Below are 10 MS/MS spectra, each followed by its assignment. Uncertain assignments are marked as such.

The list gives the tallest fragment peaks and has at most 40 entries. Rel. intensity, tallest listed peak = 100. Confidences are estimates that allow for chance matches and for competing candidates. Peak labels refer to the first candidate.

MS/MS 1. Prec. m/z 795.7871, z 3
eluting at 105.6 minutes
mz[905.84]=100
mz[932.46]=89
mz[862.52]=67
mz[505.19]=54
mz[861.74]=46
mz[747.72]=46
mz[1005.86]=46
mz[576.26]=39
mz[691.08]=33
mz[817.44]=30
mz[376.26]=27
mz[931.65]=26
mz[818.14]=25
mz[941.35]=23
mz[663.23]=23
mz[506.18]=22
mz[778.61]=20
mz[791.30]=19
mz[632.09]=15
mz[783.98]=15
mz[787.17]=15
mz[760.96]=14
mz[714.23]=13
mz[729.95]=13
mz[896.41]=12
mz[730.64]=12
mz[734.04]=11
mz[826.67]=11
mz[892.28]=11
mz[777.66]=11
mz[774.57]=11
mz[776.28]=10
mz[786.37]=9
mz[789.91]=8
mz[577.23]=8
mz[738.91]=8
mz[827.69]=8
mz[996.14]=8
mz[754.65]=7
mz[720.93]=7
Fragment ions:
- 376.26: y1 +K(tmt)
- 505.19: y2 +E
- 576.26: y3 +A
- 663.23: y4 +S
- 791.30: y6 +GA
- 691.08: b10^2
- 747.72: b11^2 +L
- 826.67: b13^2 +TG
- 861.74: b14^2 +A
- 905.84: b15^2 +S
- 941.35: b16^2 +A
- 1005.86: b17^2 +E
- 817.44: b13-18^2
- 896.41: b15-18^2
- 892.28: y7 or y15^2
- 789.91: precursor-18^3
- 506.18: y2 iso1
- 577.23: y3 iso1
Rank 1: (tmt)-YPLPVFSTFVLTGASAEK(tmt) - 90%
Mods: a TMT 6/10/11-plex tag on the N-terminus and a TMT 6/10/11-plex tag on K18; Formula: C108[13C]8H179N21[15N]2O30; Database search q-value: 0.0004; Precursor neutral mass: 2384.339 Da; Stretches of unproven order: Y1-V10

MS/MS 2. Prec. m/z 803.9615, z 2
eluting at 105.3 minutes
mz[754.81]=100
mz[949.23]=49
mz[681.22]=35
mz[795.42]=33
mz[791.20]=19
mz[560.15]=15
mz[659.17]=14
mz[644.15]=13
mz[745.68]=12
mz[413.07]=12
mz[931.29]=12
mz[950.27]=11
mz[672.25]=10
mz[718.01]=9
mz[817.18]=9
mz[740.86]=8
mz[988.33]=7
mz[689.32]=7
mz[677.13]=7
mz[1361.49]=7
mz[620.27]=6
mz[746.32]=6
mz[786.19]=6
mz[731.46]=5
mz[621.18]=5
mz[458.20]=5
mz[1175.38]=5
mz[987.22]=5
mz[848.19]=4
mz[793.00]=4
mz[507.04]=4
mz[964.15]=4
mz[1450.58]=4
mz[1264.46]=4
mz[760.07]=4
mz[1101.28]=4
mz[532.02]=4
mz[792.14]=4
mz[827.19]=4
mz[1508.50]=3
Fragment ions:
- 620.27: b3 +(tmt)-NYI
- 795.42: precursor-18^2
Rank 1: (tmt)-NYIWALSEILR - 55%; alternatively none of these - 45%
Precursor neutral mass: 1605.908 Da

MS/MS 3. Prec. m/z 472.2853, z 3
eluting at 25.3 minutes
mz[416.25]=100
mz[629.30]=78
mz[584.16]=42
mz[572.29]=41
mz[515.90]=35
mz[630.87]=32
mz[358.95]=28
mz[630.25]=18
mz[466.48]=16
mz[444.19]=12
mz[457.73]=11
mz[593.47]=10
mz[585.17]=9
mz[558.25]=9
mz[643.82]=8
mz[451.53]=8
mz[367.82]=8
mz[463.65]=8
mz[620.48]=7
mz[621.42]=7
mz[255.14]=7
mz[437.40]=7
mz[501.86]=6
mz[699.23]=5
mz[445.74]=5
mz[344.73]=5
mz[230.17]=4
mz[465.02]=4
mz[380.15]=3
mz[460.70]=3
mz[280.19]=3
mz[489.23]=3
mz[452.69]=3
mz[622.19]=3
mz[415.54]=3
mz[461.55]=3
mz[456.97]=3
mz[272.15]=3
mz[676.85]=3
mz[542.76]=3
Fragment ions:
- 272.15: y2 +PR
- 584.16: y5 +AQL
- 358.95: b2^2 +(tmt)-K(tmt)E
- 416.25: b3^2 +D
- 515.90: b5^2 +AQ
- 572.29: b6^2 +L
- 255.14: y2-17
- 466.48: precursor-18^3
- 585.17: y5 iso1
Rank 1: (tmt)-K(tmt)EDAQLPR - 99%
Mods: a TMT 6/10/11-plex tag on the N-terminus and a TMT 6/10/11-plex tag on K1; Formula: C56[13C]8H109N15[15N]2O18; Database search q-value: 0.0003; Precursor neutral mass: 1413.834 Da; Stretches of unproven order: K1-E2, A4-Q5, P7-R8

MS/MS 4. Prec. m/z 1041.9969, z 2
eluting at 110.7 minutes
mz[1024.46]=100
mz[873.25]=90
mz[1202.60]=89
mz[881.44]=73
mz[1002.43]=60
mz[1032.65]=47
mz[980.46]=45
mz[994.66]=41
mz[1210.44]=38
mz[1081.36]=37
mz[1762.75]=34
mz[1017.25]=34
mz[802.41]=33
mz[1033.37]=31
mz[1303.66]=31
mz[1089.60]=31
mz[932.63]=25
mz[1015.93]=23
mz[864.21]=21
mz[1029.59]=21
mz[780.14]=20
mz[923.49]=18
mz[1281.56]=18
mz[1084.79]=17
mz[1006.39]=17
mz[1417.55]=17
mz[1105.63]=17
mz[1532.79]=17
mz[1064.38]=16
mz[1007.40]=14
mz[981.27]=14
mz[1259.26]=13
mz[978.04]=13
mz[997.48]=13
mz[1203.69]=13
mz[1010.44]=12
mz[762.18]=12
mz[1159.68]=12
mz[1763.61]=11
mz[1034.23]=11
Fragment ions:
- 780.14: y7
- 881.44: y8 +T
- 994.66: y9 +L
- 1081.36: y10 +S
- 1210.44: y11 +E
- 1281.56: y12 +A
- 802.41: b6
- 873.25: b7 +A
- 1002.43: b8 +E
- 1089.60: b9 +S
- 1202.60: b10 +L
- 1303.66: b11 +T
- 1417.55: b12 +N
- 1532.79: b13 +D
- 1762.75: b15 +TE
- 762.18: y7-18
- 864.21: y8-17
- 1064.38: y10-17
- 1032.65: precursor-18^2
- 1203.69: b10 iso1
- 1763.61: b15 iso1
Rank 1: (tmt)-SGLSDLAESLTNDTETNS - 99%
Mods: a TMT 6/10/11-plex tag on the N-terminus; Formula: C81[13C]4H140N21[15N]O38; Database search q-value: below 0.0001; Precursor neutral mass: 2081.979 Da; Stretches of unproven order: S1-L6, T14-E15, T16-S18

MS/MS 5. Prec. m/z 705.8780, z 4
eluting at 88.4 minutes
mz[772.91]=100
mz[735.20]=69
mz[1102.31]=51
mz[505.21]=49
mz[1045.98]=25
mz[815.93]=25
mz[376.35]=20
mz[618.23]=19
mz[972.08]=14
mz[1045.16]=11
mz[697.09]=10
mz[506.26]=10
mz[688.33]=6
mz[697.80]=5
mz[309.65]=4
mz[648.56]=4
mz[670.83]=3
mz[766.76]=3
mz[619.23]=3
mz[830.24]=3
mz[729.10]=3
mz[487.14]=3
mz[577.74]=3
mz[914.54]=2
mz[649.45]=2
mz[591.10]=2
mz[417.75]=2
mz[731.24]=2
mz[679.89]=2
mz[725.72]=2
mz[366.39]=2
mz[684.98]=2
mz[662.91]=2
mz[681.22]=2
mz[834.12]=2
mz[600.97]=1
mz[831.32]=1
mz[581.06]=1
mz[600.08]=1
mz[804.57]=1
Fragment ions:
- 376.35: y1 +K(tmt)
- 505.21: y2 +E
- 618.23: y3 +I
- 309.65: y3^2
- 697.09: y15^3
- 487.14: b2 +(tmt)-EQ
- 729.10: b10^2
- 972.08: b14^2
- 1045.98: b15^2 +F
- 1102.31: b16^2 +L
- 772.91: y17-18^3 or b17^3
- 815.93: y11^2 or y18-17^3
- 506.26: y2 iso1
- 619.23: y3 iso1
Rank 1: (tmt)-EQVFTPYPEHQELDFLIEK(tmt) - 99%
Mods: a TMT 6/10/11-plex tag on the N-terminus and a TMT 6/10/11-plex tag on K19; Formula: C126[13C]8H200N26[15N]2O38; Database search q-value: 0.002; Precursor neutral mass: 2819.483 Da; Stretches of unproven order: E1-Q2, V3-F4, T5-H10, Q11-D14

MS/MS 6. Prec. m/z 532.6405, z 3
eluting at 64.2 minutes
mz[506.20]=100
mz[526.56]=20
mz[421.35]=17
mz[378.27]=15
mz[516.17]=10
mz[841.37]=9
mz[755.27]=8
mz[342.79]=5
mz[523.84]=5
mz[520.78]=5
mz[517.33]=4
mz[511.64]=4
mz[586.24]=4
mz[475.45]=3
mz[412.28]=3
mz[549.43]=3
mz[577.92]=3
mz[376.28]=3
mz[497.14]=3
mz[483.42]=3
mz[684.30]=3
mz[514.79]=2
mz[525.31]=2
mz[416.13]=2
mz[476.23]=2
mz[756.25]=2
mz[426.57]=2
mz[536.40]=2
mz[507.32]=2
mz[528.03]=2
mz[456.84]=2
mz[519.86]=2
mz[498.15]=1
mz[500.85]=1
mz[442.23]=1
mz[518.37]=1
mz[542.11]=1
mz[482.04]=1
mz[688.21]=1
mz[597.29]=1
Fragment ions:
- 586.24: y6
- 841.37: y9 +PGT
- 421.35: y9^2
- 520.78: y12^2 +GAA
- 684.30: b6
- 755.27: b7 +A
- 378.27: b7^2
- 506.20: b10^2 +PGT
- 577.92: b12^2 +GS
- 525.31: b11-18^2
- 526.56: precursor-18^3
- 756.25: b7 iso1
Rank 1: (tmt)-VGAVGAAPGTGSGPLR - 90%
Mods: a TMT 6/10/11-plex tag on the N-terminus; Formula: C66[13C]4H119N20[15N]O21; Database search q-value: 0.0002; Precursor neutral mass: 1594.900 Da; Stretches of unproven order: V1-V4, G5-A6, P8-T10, G11-S12, G13-R16

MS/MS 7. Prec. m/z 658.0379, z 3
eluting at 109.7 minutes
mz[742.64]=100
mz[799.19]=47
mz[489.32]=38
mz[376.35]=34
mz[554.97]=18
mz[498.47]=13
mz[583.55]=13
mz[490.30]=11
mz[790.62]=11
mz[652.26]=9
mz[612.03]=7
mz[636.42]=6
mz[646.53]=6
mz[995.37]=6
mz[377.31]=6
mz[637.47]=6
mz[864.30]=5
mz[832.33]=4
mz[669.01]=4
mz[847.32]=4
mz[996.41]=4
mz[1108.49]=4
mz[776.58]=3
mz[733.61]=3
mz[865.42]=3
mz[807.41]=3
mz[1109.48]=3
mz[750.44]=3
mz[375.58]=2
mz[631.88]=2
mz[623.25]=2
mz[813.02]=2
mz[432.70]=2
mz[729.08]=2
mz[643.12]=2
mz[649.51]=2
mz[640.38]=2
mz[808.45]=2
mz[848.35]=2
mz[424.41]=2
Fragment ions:
- 376.35: y1 +K(tmt)
- 636.42: y3 +FI
- 750.44: y4 +N
- 807.41: y5 +G
- 864.30: y6 +G
- 432.70: y6^2
- 832.33: b5
- 995.37: b6 +Y
- 498.47: b6^2
- 1108.49: b7 +L
- 554.97: b7^2
- 583.55: b8^2 +G
- 669.01: b10^2 +GN
- 742.64: b11^2 +F
- 799.19: b12^2 +I
- 489.32: y2 or y7^2
- 652.26: precursor-18^3
- 377.31: y1 iso1
- 808.45: y5 iso1
- 865.42: y6 iso1
- 996.41: b6 iso1
- 1109.48: b7 iso1
Rank 1: (tmt)-SLEC(cam)LYLGGNFIK(tmt) - 99%
Mods: a TMT 6/10/11-plex tag on the N-terminus, carbamidomethylation on C4 and a TMT 6/10/11-plex tag on K13; Formula: C85[13C]8H148N18[15N]2O24S; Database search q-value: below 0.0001; Precursor neutral mass: 1971.092 Da; Stretches of unproven order: S1-L5

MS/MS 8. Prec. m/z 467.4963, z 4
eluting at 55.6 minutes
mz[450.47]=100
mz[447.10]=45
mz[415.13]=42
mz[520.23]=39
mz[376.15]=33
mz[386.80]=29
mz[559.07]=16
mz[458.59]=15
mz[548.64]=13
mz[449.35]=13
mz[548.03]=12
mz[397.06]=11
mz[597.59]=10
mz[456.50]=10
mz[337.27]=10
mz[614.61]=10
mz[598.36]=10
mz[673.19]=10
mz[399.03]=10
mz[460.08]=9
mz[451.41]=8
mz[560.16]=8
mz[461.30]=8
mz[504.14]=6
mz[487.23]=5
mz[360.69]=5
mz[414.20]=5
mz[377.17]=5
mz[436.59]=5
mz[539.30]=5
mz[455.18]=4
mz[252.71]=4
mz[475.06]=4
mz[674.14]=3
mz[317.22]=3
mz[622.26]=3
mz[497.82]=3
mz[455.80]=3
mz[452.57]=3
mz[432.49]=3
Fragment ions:
- 376.15: y1 +K(tmt)
- 504.14: y2 +Q
- 548.64: y8^2
- 597.59: y9^2 +V
- 317.22: b1 +(tmt)-S
- 673.19: b5
- 337.27: b5^2
- 386.80: b6^2 +V
- 487.23: y2-17
- 377.17: y1 iso1
- 674.14: b5 iso1
Rank 1: (tmt)-SDGALVDC(cam)GTSAQK(tmt) - 99%
Mods: a TMT 6/10/11-plex tag on the N-terminus, carbamidomethylation on C8 and a TMT 6/10/11-plex tag on K14; Formula: C71[13C]8H133N19[15N]2O28S; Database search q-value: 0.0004; Precursor neutral mass: 1865.956 Da; Stretches of unproven order: D2-L5, D7-A12

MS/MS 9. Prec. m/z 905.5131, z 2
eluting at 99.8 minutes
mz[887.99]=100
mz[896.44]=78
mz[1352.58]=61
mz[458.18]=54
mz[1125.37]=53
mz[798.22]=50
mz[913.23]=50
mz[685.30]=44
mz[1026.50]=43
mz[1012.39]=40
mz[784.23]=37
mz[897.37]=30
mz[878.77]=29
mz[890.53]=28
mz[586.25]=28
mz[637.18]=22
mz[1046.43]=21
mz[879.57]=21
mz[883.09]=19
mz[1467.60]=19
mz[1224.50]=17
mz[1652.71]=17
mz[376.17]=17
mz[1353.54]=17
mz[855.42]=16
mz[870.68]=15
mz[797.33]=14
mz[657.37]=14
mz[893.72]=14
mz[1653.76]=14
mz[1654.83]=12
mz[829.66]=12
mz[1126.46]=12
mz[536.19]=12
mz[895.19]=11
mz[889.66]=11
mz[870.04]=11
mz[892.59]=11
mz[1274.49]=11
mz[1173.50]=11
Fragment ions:
- 376.17: y1 +K(tmt)
- 536.19: y2 +C(cam)
- 637.18: y3 +T
- 784.23: y4 +F
- 913.23: y5 +E
- 1012.39: y6 +V
- 1125.37: y7 +L
- 1224.50: y8 +V
- 1352.58: y9 +Q
- 1467.60: y10 +D
- 458.18: b2 +(tmt)-LD
- 586.25: b3 +Q
- 685.30: b4 +V
- 798.22: b5 +L
- 1026.50: b7 +VE
- 1173.50: b8 +F
- 1274.49: b9 +T
- 895.19: y5-18
- 657.37: a4
- 896.44: precursor-18^2
- 1126.46: y7 iso1
- 1353.54: y9 iso1
Rank 1: (tmt)-LDQVLVEFTC(cam)K(tmt) - 99%
Mods: a TMT 6/10/11-plex tag on the N-terminus, carbamidomethylation on C10 and a TMT 6/10/11-plex tag on K11; Formula: C76[13C]8H138N16[15N]2O23S; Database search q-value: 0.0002; Precursor neutral mass: 1809.012 Da; Stretches of unproven order: none

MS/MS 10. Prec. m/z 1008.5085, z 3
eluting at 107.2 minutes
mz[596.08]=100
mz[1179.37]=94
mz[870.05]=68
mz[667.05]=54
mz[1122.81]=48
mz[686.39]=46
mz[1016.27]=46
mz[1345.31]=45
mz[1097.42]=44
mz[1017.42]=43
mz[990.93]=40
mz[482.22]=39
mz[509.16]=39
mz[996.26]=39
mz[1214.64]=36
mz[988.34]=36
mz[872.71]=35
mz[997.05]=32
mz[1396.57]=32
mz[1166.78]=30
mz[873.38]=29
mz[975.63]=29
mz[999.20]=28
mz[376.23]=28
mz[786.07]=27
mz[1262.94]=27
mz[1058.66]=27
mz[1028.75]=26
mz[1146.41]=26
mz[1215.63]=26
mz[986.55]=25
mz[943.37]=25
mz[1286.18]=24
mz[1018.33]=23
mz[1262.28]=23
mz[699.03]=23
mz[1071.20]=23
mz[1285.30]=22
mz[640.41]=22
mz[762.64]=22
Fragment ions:
- 482.22: y3 +FC(cam)R
- 596.08: y4 +N
- 667.05: y5 +A
- 640.41: y10^2
- 686.39: b4
- 1097.42: b8
- 1396.57: b11 +SLV
- 699.03: b11^2
- 872.71: b14^2 +SNF
- 1058.66: b17^2 +DQQ
- 1122.81: b18^2 +Q
- 1179.37: b19^2 +L
- 1214.64: b20^2 +A
- 1345.31: b22^2 +NF
- 1146.41: y9-18
- 1262.28: y10-17 or b21-18^2
Rank 1: (tmt)-LDEVPNLSSLVSNFDQQQLANFC(cam)R - 90%
Mods: a TMT 6/10/11-plex tag on the N-terminus and carbamidomethylation on C23; Formula: C128[13C]4H208N35[15N]O43S; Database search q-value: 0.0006; Precursor neutral mass: 3022.504 Da; Stretches of unproven order: L1-V4, P5-S8, S9-V11, S12-F14, D15-Q17, C23-R24

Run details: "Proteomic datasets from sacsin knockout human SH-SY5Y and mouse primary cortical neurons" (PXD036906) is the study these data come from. Organism: Mus musculus. Digestion: trypsin. Peptide fragmentation: CID. Low-resolution MS/MS; allow 0.5 m/z on fragment masses.